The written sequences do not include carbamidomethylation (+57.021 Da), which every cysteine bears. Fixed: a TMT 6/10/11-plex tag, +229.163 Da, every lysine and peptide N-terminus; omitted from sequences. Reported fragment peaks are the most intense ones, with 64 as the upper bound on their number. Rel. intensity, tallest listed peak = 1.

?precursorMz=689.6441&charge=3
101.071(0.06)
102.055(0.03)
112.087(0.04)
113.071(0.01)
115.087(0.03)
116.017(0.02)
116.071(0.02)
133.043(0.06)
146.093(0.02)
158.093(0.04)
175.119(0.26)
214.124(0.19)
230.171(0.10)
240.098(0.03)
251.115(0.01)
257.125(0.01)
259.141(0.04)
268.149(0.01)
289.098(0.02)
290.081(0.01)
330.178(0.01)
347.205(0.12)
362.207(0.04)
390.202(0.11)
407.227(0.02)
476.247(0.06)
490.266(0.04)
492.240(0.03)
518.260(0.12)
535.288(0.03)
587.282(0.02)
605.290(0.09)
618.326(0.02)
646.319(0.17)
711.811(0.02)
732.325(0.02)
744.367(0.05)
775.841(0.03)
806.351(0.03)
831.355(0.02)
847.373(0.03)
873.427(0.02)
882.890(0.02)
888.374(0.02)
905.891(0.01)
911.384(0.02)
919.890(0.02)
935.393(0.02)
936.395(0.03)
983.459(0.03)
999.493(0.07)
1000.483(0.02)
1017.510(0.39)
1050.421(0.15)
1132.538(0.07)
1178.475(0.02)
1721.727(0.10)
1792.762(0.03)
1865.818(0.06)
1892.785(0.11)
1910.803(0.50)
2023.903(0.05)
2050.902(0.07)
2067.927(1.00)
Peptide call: CQQCEDQQREEATR
Assignment confidence: 0.99
Calculated mass: 2065.9108 Da; Bond coverage: 11 of 13; Protein: Sarcolemmal membrane-associated protein (SLMAP, Q14BN4); Residues: 641-654; Taxon: Homo sapiens; Measured neutral mass: 2065.910 Da; Order not fixed by the main ion series: Q8-R9, A12-T13
Fragment ions:
mz,ion
175.12,y1
347.21,y3
476.25,y4
605.29,y5
1017.51,y8
1132.54,y9
390.20,b1
518.26,b2
646.32,b3
806.35,b4
935.39,b5
1050.42,b6
1178.48,b7
158.09,y1-NH3
259.14,y2-NH3
330.18,y3-NH3
587.28,y5-H2O
744.37,y6-NH3
999.49,y8-H2O
1000.48,y8-NH3
362.21,a1
490.27,a2
618.33,a3
257.13,int QQ
289.10,int QC
290.08,int CE
101.07,imm. Q
102.06,imm. E
112.09,imm. R-NH3
133.04,imm. C(cam)
230.17,cleaved tag

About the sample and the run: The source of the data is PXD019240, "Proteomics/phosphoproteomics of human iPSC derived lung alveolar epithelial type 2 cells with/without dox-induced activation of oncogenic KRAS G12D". Organism of origin: Homo sapiens. Recorded for this sample: strain: iPSC line with NKX2-1 GFP and SFTPC tdTomato reporters; material: iPSC-derived alveolar epithelial type 2 cells; genotype: doxycycline-inducible KRAS G12D in AAVS1; extract: whole proteome; tmt mix: doxycycline vs vehicle. Protease used: trypsin. Analysis was carried out on Q Exactive HF-X. The peak lists were processed by MaxQuant, which moves fragments of known charge to their 1+ m/z.